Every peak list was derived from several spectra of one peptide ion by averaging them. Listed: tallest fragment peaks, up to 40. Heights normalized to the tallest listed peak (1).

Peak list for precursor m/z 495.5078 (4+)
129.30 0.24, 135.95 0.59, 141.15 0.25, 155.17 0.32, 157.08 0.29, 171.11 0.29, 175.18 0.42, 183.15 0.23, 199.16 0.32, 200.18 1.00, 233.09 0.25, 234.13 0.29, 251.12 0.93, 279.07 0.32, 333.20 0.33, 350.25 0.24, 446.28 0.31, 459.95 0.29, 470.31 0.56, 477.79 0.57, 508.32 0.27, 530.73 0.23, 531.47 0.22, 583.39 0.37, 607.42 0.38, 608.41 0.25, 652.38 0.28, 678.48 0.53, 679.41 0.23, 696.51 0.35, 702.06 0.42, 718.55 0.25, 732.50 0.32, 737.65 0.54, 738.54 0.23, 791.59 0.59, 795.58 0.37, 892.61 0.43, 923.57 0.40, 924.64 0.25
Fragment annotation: 175.18 (y1), 333.20 (y3), 470.31 (y4), 583.39 (y5), 696.51 (y6), 795.58 (y7), 923.57 (y8), 530.73 (y9²⁺), 652.38 (y11²⁺), 702.06 (y12²⁺), 737.65 (y13²⁺), 157.08 (y1-H2O), 200.18 (a2), 135.95 (imm. Y), 924.64 (y8+i)
Assignment: NIDYAVNEHQVLLHASR, probability 0.99
PTMs: none
Monoisotopic mass: 1978.0021 Da

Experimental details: organism=Zea mays. The spectra were recorded with HCD fragmentation. Fragment m/z values are accurate only to about 0.5.